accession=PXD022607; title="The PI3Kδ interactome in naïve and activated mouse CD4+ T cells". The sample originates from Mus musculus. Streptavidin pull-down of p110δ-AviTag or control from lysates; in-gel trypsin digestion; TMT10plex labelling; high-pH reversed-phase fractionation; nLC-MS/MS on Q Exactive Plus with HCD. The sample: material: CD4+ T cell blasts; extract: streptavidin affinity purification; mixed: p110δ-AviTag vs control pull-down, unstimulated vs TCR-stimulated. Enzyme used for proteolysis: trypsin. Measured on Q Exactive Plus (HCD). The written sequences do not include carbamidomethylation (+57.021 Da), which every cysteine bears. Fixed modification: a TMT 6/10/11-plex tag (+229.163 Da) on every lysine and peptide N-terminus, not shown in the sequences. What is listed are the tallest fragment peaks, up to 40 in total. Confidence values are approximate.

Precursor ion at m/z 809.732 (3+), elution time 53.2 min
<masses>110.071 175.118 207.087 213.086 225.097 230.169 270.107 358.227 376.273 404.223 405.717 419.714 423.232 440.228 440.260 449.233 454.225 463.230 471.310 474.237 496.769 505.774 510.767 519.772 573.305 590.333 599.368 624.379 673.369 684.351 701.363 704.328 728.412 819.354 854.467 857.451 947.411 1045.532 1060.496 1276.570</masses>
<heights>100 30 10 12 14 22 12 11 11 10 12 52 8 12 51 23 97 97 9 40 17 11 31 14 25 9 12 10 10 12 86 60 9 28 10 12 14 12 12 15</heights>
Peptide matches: {"EDVQHSIITDLQN[Deamidated]GNEQTR": 0.99}
Modified residues: deamidation on N13
Molecular formula: C97[13C]4H164N29[15N]O39
Calculated mass: 2426.1877 Da
Matched intensity: 75%
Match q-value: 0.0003
Protein: DNA polymerase delta catalytic subunit (Pold1, P52431)
Protein positions: 485-503
Taxon: Mus musculus
Residues the ladder does not order: E1-D2, T9-D10, G14-E16, Q17-T18
Explained peaks: [(175.118, "y1"), (404.223, "y3"), (704.328, "y6"), (819.354, "y7"), (947.411, "y8"), (1060.496, "y9"), (1276.570, "y11"), (474.237, "b2"), (573.305, "b3"), (701.363, "b4"), (419.714, "b5++"), (463.230, "b6++"), (519.772, "b7++"), (684.351, "b10++"), (454.225, "b6-H2O++"), (510.767, "b7-H2O++"), (673.369, "a4"), (207.087, "internal HS-H2O"), (225.097, "internal HS"), (110.071, "imm(H)"), (230.169, "tag ion")]